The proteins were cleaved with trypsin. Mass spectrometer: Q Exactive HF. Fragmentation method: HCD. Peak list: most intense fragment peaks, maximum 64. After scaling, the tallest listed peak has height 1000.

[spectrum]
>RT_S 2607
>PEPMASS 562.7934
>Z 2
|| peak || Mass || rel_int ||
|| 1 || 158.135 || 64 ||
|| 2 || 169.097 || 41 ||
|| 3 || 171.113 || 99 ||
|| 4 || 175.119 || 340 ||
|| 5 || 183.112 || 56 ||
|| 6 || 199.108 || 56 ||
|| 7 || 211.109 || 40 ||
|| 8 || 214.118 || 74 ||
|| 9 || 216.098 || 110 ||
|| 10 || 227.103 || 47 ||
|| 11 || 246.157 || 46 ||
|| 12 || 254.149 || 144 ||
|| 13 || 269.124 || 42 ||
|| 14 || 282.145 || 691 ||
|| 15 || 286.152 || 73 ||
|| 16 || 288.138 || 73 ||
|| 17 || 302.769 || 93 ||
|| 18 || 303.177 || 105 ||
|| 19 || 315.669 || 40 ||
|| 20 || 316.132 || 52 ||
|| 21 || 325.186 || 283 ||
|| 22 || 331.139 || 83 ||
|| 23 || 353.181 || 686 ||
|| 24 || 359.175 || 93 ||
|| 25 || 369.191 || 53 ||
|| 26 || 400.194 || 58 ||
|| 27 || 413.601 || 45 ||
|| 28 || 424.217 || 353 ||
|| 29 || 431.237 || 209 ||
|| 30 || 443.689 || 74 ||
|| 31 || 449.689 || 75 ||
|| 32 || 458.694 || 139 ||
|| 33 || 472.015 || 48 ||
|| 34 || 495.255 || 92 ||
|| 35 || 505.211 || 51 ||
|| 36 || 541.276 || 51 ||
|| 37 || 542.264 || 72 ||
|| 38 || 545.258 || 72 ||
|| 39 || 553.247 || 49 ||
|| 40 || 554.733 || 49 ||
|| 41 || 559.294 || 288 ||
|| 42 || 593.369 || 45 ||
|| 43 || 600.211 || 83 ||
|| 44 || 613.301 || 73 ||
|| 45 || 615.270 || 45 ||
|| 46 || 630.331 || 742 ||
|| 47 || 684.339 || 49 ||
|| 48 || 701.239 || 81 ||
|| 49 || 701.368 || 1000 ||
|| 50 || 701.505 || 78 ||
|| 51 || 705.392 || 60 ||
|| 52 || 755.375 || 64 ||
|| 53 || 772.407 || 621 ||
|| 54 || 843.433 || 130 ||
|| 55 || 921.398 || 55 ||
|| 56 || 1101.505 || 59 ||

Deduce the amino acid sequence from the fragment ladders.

The precursor m/z of 562.7934 at charge 2+ translates to a neutral mass of 1123.572 Da.

The y series goes from the C-terminus, and its starting value is water plus a proton (19.018):
y1 175.119: +156.101 = R
y2 303.177: +128.058 = Q
y3 431.237: +128.060 = Q
y4 559.294: +128.057 = Q
y5 630.331: +71.037 = A
y6 701.368: +71.037 = A
y7 772.407: +71.039 = A
Gap between the last y ion and the whole peptide (MH+): 352.17 = an unread stretch

b ladder, read from the N-terminal end, beginning with a proton (1.007):
b 211.109: +210.102 = an unread stretch
b 282.145: +71.036 = A
b 353.181: +71.036 = A
b 424.217: +71.036 = A
b 495.255: +71.038 = A

Combined: {210.102}AAAAAQQQR. These steps give only the mass of each gap.

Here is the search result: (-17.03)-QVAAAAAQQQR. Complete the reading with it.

210.102 Da is (-17.03)-QV, whose residues add up to 210.100.
Its calculated mass is 1123.573 Da, and the precursor gives 1123.572.

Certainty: 99%
Ions assigned: 701.368: y6+ | 630.331: y5+ | 282.145: b3+ | 353.181: b4+ | 772.407: y7+ | 424.217: b5+ | 175.119: y1+ | 559.294: y4+ | 325.186: a4+ | 431.237: y3+ | 254.149: a3+ | 303.177: y2+ | 171.113: int. VA | 495.255: b6+ | 214.118: int. AAA | 613.301: y5-NH3+ | 286.152: y2-NH3+ | 542.264: y4-NH3+ | 755.375: y7-NH3+ | 183.112: a2+ | 684.339: y6-NH3+ | 211.109: b2+ | 315.669: y5++